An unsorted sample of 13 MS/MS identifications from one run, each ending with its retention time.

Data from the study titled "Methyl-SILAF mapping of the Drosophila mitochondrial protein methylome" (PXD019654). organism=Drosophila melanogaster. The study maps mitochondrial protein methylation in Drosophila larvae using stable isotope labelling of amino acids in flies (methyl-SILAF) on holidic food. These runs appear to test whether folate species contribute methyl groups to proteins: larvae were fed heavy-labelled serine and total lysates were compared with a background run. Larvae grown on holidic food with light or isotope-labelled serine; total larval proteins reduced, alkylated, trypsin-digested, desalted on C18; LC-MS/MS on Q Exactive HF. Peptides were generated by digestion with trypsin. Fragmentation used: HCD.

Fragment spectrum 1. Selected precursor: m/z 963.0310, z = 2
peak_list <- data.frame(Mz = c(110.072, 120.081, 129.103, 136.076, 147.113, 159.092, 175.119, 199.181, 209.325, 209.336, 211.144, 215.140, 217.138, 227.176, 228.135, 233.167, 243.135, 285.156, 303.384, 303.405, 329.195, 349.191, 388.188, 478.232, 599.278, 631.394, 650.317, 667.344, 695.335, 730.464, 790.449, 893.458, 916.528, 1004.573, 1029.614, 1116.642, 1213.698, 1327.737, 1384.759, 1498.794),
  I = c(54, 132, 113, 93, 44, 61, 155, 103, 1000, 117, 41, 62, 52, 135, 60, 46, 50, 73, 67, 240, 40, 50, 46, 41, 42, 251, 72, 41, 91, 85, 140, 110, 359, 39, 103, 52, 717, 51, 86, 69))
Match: LLEANGNPSIGEVPVLFR
ID confidence: high, 99%
Assigned peaks: y1 (175.119), y5 (631.394), y6 (730.464), y8 (916.528), y9 (1029.614), y10 (1116.642), y11 (1213.698), y12 (1327.737), y13 (1384.759), y14 (1498.794), b2 (227.176), b7-17 (695.335), a2 (199.181), int(LE-28) (215.140), int(LE) (243.135), F immonium (120.081)
Retention time: 131.2 min

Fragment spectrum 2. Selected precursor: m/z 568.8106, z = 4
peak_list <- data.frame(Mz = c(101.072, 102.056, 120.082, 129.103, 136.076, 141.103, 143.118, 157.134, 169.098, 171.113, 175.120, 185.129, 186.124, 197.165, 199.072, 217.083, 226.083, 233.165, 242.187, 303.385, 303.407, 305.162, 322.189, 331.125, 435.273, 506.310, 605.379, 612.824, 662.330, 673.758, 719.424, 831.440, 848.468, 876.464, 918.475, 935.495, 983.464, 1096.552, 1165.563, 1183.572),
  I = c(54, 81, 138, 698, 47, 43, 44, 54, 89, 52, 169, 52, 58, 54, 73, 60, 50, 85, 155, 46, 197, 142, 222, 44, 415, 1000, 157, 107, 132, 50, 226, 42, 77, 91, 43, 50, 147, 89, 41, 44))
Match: KLPAITDHGYQLSENVAIFR
ID confidence: high, 99%
Assigned peaks: y1 (175.120), y2 (322.189), y3 (435.273), y4 (506.310), y5 (605.379), y6 (719.424), y7 (848.468), y8 (935.495), b2 (242.187), b11(2+) (612.824), y2-17 (305.162), y7-17 (831.440), y8-17 (918.475), int(PA-28) (141.103), int(VA-28) (143.118), int(AI-28) (157.134), int(PA) (169.098), int(VA) (171.113), int(AI) (185.129), int(TD-18) (199.072), int(TD) (217.083), int(SEN) (331.125), Q immonium (101.072), E immonium (102.056), F immonium (120.082), Y immonium (136.076)
Retention time: 114.1 min

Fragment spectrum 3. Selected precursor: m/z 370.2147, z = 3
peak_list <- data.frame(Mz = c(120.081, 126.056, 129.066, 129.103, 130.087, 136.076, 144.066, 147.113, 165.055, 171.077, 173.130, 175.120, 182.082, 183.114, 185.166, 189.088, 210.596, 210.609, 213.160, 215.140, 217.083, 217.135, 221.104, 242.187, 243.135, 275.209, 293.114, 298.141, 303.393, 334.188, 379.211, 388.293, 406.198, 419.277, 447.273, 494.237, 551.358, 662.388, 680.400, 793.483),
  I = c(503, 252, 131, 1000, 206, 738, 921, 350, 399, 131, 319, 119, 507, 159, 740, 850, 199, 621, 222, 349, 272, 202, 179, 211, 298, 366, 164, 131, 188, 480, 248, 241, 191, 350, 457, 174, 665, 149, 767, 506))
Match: DTVLEYLKK
ID confidence: high, 99%
Assigned peaks: y1 (147.113), y2 (275.209), y3 (388.293), y4 (551.358), y5 (680.400), y6 (793.483), b2 (217.083), y1-18 (129.103), y1-17 (130.087), y5-18 (662.388), b3-18 (298.141), a2 (189.088), int(LEY) (406.198), Y immonium (136.076)
Retention time: 92.9 min

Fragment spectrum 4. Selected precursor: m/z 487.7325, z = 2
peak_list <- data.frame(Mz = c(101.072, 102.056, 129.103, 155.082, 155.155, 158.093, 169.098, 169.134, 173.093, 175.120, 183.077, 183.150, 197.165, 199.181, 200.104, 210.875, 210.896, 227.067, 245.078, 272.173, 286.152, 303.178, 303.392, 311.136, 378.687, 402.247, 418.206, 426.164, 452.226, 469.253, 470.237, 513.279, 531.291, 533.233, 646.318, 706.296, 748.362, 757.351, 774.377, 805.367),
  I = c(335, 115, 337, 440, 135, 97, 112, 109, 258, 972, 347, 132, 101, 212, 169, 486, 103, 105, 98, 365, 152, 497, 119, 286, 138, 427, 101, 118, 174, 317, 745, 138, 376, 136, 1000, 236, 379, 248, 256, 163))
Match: EAQDEVQR
ID confidence: high, 99%
Assigned peaks: y1 (175.120), y2 (303.178), y3 (402.247), y4 (531.291), y5 (646.318), y6 (774.377), y1-17 (158.093), y2-17 (286.152), y4-18 (513.279), y6-17 (757.351), y6-18(2+) (378.687), b2-18 (183.077), b3-18 (311.136), b4-18 (426.164), a1 (102.056), a2 (173.093), int(AQ) (200.104), int(DE-18) (227.067), int(DE) (245.078), Q immonium (101.072)
Retention time: 38.0 min

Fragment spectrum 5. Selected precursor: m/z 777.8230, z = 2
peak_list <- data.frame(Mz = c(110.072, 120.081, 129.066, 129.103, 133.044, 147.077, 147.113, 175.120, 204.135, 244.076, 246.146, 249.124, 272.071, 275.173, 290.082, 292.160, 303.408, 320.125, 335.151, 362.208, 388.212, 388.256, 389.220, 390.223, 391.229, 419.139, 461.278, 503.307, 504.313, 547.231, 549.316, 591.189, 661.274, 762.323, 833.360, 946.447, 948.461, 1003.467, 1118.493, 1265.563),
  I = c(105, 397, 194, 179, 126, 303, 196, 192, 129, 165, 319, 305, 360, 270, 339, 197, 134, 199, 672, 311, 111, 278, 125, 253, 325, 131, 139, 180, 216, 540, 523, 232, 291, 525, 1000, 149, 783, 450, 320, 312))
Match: EC(+57.02)FDGLATNPDC(+57.02)R
ID confidence: high, 99%
Assigned peaks: y1 (175.120), y2 (335.151), y4 (547.231), y5 (661.274), y6 (762.323), y7 (833.360), y8 (946.447), y9 (1003.467), y10 (1118.493), y11 (1265.563), b2 (290.082), b2-18 (272.071), b3-18 (419.139), b5-18 (591.189), int(FDG) (320.125), F immonium (120.081), C(cam) immonium (133.044)
Retention time: 80.1 min

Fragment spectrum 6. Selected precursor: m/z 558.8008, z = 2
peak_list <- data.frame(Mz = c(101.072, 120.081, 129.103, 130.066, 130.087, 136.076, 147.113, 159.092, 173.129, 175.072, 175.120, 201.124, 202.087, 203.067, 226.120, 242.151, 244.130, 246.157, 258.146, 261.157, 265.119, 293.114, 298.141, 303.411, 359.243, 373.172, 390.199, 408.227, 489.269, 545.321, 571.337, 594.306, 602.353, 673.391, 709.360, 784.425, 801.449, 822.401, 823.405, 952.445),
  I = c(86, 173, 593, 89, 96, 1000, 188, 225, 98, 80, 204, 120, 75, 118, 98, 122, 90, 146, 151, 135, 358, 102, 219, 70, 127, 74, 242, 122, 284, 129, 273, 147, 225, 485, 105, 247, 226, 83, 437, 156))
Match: DSLQAIVNEK
ID confidence: high, 99%
Assigned peaks: y1 (147.113), y3 (390.199), y4 (489.269), y5 (602.353), y6 (673.391), y7 (801.449), b2 (203.067), y1-18 (129.103), y1-17 (130.087), y2-18 (258.146), y3-17 (373.172), y7-17 (784.425), b3-18 (298.141), a2 (175.072), Q immonium (101.072)
Retention time: 83.7 min

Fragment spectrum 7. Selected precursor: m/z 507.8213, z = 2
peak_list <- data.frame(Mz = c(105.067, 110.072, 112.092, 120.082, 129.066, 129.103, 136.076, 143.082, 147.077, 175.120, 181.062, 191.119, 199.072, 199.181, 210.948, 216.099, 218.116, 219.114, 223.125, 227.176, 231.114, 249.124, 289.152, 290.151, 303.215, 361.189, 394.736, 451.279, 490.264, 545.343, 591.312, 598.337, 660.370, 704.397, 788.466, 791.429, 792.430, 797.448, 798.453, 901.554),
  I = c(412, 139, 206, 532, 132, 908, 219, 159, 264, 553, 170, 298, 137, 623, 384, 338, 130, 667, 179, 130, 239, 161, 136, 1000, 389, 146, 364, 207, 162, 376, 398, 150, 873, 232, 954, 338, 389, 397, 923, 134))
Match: LLKDLEKR
ID confidence: high, 99%
Assigned peaks: y1 (175.120), y2 (303.215), y4 (545.343), y5 (660.370), y6 (788.466), y6(2+) (394.736), y7 (901.554), y7(2+) (451.279), b2 (227.176), a2 (199.181)
Retention time: 53.5 min

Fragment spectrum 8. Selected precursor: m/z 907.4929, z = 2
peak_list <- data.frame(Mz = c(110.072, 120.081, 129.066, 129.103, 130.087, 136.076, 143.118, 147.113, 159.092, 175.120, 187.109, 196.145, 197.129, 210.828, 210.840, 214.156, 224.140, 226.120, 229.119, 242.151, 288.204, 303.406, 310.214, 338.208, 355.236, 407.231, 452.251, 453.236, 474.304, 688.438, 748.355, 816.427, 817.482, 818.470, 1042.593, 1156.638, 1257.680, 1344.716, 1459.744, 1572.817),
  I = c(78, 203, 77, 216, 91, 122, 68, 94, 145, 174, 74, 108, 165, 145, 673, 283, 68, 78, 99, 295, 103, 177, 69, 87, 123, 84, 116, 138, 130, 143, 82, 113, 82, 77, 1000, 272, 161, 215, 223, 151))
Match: QLLDSTNPQETISVLR
ID confidence: high, 99%
Assigned peaks: y1 (175.120), y2 (288.204), y4 (474.304), y6 (688.438), y7 (817.482), y9 (1042.593), y10 (1156.638), y11 (1257.680), y12 (1344.716), y13 (1459.744), y14 (1572.817), b2 (242.151), b3 (355.236), b2-18 (224.140), b3-17 (338.208), b4-18 (452.251), b4-17 (453.236), a2 (214.156), int(SV) (187.109), int(PQ) (226.120), int(LD) (229.119)
Retention time: 110.8 min

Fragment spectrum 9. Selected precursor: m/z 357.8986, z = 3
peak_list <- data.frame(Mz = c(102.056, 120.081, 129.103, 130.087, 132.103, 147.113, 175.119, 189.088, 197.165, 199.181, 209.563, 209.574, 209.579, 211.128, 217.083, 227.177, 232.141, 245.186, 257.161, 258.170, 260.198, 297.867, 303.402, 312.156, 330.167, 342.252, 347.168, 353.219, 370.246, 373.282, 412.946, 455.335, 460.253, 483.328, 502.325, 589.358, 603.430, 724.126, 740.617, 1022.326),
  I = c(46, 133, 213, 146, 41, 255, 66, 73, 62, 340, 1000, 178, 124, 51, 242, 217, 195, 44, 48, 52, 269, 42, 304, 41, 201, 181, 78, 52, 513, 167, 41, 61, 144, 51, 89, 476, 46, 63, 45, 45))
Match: KAGIISELLK
ID confidence: high, 99%
Assigned peaks: y1 (147.113), y2 (260.198), y3 (373.282), y4 (502.325), y5 (589.358), b3 (257.161), b4 (370.246), b5 (483.328), y1-18 (129.103), y1-17 (130.087), b4-17 (353.219), a4 (342.252), a5 (455.335), int(ISE-18) (312.156), int(ISE) (330.167), E immonium (102.056)
Retention time: 103.2 min

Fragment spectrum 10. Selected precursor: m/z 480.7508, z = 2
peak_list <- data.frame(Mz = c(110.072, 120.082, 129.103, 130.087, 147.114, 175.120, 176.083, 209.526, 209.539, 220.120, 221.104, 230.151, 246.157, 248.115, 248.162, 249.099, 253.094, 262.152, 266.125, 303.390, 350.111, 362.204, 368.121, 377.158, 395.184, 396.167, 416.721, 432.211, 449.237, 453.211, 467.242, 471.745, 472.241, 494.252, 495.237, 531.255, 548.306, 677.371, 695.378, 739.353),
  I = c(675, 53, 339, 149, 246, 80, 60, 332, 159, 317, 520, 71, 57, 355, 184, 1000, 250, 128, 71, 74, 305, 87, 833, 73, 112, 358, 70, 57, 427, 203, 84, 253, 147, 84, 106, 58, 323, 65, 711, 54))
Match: QHFVSNTK
ID confidence: high, 99%
Assigned peaks: y1 (147.114), y2 (248.162), y3 (362.204), y4 (449.237), y5 (548.306), y6 (695.378), y7(2+) (416.721), b2 (266.125), y1-18 (129.103), y1-17 (130.087), y2-18 (230.151), y4-17 (432.211), y6-18 (677.371), b2-18 (248.115), b2-17 (249.099), b3-18 (395.184), b3-17 (396.167), b4-18 (494.252), b4-17 (495.237), parent-18(2+) (471.745), parent-17(2+) (472.241), H immonium (110.072), F immonium (120.082)
Retention time: 38.7 min

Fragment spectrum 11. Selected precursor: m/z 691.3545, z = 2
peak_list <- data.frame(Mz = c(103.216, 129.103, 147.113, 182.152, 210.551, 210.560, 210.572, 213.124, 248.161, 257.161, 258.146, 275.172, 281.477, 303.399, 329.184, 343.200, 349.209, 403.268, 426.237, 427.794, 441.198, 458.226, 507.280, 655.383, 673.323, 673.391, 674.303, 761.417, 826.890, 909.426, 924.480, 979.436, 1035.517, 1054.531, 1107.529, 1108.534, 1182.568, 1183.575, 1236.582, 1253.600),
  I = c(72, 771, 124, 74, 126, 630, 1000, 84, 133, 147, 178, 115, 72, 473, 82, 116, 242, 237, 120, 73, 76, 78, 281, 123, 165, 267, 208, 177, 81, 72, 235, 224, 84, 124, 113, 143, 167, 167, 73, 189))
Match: KAEEYATADKQK
ID confidence: high, 99%
Assigned peaks: y1 (147.113), y2 (275.172), y3 (403.268), y7 (761.417), y8 (924.480), y10 (1182.568), y11 (1253.600), b3 (329.184), b4 (458.226), b9 (979.436), b10 (1107.529), y1-18 (129.103), y2-18 (257.161), y2-17 (258.146), y9-18 (1035.517), y11-17 (1236.582), b4-17 (441.198), b10 M+1 (1108.534), y10 M+1 (1183.575)
Retention time: 36.2 min

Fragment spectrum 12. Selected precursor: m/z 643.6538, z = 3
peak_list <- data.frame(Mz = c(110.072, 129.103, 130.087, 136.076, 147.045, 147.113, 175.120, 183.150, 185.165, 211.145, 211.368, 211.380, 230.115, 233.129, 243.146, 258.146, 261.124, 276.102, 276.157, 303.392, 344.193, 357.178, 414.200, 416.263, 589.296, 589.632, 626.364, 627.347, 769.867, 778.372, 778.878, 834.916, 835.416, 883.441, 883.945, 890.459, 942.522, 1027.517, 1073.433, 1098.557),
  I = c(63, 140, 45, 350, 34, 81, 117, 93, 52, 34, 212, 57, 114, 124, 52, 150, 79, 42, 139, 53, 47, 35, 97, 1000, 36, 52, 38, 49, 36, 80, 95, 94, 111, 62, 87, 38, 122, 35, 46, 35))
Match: YPLDENVAHNKKEDEK
ID confidence: high, 99%
Assigned peaks: y1 (147.113), y2 (276.157), y7 (890.459), y8 (1027.517), y9 (1098.557), y13(2+) (778.372), y14(2+) (834.916), y15(2+) (883.441), y15(3+) (589.296), b2 (261.124), y1-18 (129.103), y1-17 (130.087), y2-18 (258.146), y13-17(2+) (769.867), a2 (233.129), int(ENVA) (414.200), H immonium (110.072), Y immonium (136.076), y15(3+) M+1 (589.632), y13(2+) M+1 (778.878), y14(2+) M+1 (835.416), y15(2+) M+1 (883.945)
Retention time: 52.3 min

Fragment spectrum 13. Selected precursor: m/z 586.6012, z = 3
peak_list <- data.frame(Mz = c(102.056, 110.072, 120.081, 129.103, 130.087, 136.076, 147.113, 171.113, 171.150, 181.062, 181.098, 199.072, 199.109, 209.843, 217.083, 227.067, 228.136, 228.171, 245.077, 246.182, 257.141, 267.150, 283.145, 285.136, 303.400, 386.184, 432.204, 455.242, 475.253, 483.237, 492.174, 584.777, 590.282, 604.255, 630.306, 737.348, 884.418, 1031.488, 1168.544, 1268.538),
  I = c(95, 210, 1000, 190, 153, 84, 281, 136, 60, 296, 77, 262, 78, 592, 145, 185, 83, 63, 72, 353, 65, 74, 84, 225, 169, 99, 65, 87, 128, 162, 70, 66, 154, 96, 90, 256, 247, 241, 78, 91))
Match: EDPTFHFFFDNDVK
ID confidence: high, 99%
Assigned peaks: y1 (147.113), y2 (246.182), y4 (475.253), y5 (590.282), y6 (737.348), y7 (884.418), y8 (1031.488), y9 (1168.544), y9(2+) (584.777), b2 (245.077), y1-18 (129.103), y1-17 (130.087), y2-18 (228.171), b2-18 (227.067), a1 (102.056), a2 (217.083), int(PT-28) (171.113), int(PT-18) (181.098), int(PT) (199.109), int(FH-28) (257.141), int(FH) (285.136), int(TFH) (386.184), int(FHF) (432.204), int(PTFH) (483.237), int(FDND) (492.174), int(PTFHF) (630.306), H immonium (110.072), F immonium (120.081)
Retention time: 127.6 min